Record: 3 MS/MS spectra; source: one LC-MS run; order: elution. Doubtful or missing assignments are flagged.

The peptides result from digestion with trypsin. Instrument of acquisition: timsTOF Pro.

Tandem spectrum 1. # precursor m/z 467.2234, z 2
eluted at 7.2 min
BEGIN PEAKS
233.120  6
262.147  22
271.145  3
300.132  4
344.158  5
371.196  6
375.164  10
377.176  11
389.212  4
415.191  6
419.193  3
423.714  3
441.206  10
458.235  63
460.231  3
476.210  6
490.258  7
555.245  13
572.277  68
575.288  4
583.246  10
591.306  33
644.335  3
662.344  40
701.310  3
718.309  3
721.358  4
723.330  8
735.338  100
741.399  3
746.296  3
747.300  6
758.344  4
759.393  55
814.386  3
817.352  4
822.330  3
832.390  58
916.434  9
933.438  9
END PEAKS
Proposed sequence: TPYNPGER
Probability correct: 0.90
Monoisotopic mass: 932.4352 Da | Error: -3.2 ppm | Backbone bonds with an ion: 4 of 7
Fragment assignments: 344.158: b3-H2O, 375.164: int(PYN), 441.206: y4-NH3, 458.235: y4, 476.210: b4, 555.245: y5-NH3, 572.277: y5, 718.309: y6-NH3, 735.338: y6, 814.386: y7-H2O, 832.390: y7, 933.438: prec

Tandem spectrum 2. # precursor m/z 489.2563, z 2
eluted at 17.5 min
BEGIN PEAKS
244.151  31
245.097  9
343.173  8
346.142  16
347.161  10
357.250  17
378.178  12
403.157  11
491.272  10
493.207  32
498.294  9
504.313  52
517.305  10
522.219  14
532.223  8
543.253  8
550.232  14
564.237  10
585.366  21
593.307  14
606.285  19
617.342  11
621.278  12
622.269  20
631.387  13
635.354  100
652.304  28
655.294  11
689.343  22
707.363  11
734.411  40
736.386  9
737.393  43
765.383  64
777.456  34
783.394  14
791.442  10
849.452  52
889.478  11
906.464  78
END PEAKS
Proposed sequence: AGDVMFIPK
Probability correct: 0.85
Monoisotopic mass: 976.5052 Da | Error: -7.3 ppm | Backbone bonds with an ion: 5 of 8
Fragment assignments: 244.151: y4-NH3++, 346.142: int(DVM), 357.250: y3, 493.207: int(DVMF), 504.313: y4, 621.278: b6, 635.354: y5, 849.452: y7, 906.464: y8

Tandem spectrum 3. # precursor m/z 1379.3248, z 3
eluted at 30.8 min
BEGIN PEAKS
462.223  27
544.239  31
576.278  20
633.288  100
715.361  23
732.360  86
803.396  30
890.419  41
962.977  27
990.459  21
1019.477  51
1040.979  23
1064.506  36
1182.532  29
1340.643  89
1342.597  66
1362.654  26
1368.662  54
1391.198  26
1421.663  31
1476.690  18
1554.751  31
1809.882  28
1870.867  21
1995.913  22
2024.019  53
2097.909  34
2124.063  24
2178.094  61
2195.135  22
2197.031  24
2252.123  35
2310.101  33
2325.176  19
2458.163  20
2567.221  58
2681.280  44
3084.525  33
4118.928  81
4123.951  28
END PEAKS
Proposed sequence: no confident match